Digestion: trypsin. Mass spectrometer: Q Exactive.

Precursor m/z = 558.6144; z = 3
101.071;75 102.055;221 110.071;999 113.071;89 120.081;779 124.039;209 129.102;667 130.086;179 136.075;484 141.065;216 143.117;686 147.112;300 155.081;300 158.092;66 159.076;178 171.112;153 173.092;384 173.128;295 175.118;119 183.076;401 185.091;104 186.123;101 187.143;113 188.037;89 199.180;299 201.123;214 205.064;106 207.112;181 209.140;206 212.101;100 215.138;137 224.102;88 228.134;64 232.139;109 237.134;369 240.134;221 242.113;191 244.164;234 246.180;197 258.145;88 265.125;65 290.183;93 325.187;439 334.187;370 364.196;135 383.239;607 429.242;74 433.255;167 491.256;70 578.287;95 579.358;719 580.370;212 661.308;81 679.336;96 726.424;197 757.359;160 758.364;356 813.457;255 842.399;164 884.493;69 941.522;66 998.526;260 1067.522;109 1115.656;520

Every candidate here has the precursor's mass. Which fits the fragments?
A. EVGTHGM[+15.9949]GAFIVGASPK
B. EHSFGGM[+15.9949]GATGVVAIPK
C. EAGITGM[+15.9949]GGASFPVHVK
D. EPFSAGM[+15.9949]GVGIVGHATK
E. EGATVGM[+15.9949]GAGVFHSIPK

C fits best.

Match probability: 0.99
Ions assigned: 102.055 = a1, 110.071 = H immonium, 120.081 = F immonium, 129.102 = y1-H2O, 130.086 = y1-NH3, 147.112 = y1, 173.092 = a2, 183.076 = b2-H2O, 246.180 = y2, 290.183 = y5++, 334.187 = internal PVH, 383.239 = y3, 433.255 = internal PVHV, 491.256 = y10-NH3++, 579.358 = y5, 726.424 = y6, 813.457 = y7, 884.493 = y8, 941.522 = y9, 998.526 = y10